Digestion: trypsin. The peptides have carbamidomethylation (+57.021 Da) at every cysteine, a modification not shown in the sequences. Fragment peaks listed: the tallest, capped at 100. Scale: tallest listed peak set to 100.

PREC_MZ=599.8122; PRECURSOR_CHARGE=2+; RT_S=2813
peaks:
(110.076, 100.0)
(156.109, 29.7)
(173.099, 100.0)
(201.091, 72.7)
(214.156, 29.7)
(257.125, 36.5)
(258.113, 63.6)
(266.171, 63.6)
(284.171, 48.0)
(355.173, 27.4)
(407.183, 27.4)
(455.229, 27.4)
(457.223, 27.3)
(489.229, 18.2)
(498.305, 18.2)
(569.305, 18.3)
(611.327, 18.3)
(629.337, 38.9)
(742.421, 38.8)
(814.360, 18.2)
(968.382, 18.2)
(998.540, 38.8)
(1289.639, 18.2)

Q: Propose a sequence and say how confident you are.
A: AEGAQIMTIHK (0.99)

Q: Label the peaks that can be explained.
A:
- 257.125: internal GAQ
- 258.113: b3
- 284.171: y2
- 498.305: y4
- 611.327: y5-18
- 629.337: y5
- 742.421: y6
- 998.540: y9